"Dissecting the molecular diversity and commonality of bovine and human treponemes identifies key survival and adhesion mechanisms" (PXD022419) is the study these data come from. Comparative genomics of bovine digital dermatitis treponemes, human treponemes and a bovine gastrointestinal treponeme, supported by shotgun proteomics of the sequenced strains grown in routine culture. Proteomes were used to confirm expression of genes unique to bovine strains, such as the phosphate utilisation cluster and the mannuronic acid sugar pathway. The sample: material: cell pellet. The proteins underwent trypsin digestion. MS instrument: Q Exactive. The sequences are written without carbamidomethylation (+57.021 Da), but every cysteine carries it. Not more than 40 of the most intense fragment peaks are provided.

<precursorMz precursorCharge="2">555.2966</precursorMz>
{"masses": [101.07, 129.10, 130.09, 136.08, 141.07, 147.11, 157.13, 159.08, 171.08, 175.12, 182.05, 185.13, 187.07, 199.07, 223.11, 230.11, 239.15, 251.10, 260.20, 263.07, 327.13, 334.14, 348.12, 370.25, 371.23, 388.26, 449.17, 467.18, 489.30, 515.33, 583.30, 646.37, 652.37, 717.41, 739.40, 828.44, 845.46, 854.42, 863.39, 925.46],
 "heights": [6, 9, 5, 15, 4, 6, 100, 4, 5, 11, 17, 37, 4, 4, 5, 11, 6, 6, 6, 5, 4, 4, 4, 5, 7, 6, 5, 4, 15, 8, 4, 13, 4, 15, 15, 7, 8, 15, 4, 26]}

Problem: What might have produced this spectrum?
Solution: ALADSYTQLK (prob. 99%)

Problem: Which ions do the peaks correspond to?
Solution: 101.07 (Q immonium); 129.10 (y1-18); 130.09 (y1-17); 136.08 (Y immonium); 147.11 (y1); 157.13 (a2); 159.08 (int(AD-28)); 185.13 (b2); 187.07 (int(AD)); 223.11 (int(SY-28)); 230.11 (int(TQ)); 251.10 (int(SY)); 260.20 (y2); 370.25 (y3-18); 371.23 (y3-17); 388.26 (y3); 467.18 (int(DSYT)); 489.30 (y4); 652.37 (y5); 739.40 (y6); 854.42 (y7); 925.46 (y8)
Probable co-eluting peptide: DM[+15.9949]QAMAVGLR (2+), giving 175.12 (y1); 263.07 (b2); 515.33 (y5); 646.37 (y6); 717.41 (y7); 845.46 (y8)